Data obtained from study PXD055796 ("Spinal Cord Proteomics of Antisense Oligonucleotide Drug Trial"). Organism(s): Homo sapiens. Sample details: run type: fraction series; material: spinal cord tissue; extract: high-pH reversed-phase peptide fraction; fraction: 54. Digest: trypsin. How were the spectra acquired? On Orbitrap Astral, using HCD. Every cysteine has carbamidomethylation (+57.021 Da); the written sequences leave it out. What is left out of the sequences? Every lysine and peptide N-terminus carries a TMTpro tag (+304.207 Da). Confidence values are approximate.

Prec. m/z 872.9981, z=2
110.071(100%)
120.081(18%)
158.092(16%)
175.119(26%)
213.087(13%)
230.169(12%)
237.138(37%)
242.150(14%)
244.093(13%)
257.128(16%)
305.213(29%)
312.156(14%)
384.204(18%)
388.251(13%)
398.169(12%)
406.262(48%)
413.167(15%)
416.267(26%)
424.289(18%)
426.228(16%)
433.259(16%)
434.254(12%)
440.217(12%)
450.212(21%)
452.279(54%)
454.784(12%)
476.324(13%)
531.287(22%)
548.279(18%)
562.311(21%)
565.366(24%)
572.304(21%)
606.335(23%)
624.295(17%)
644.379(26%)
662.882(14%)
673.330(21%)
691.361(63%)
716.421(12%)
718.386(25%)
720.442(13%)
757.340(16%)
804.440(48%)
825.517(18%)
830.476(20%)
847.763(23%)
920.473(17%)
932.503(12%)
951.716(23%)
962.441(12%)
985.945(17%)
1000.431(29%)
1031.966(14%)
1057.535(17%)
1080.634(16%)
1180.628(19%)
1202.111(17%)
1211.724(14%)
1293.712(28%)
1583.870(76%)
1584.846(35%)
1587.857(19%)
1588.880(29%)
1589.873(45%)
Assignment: FIFLTTAVTNSAR
Estimated probability: 99%
Mods: only the fixed ones
Molecular formula: C74[13C]7H130N18[15N]2O22
Bonds covered: 6 of 12
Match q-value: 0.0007
Source protein: Vacuolar protein sorting-associated protein 33B (VPS33B, Q9H267)
Location: 595-607
Marked peaks:
- 120.081: immonium F
- 158.092: y1-NH3
- 175.119: y1
- 305.213: intact tag
- 424.289: a1
- 452.279: b1
- 548.279: y5
- 565.366: b2
- 718.386: y7
- 825.517: b4
- 920.473: y9
- 1080.634: b7-H2O
- 1180.628: y11
- 1293.712: y12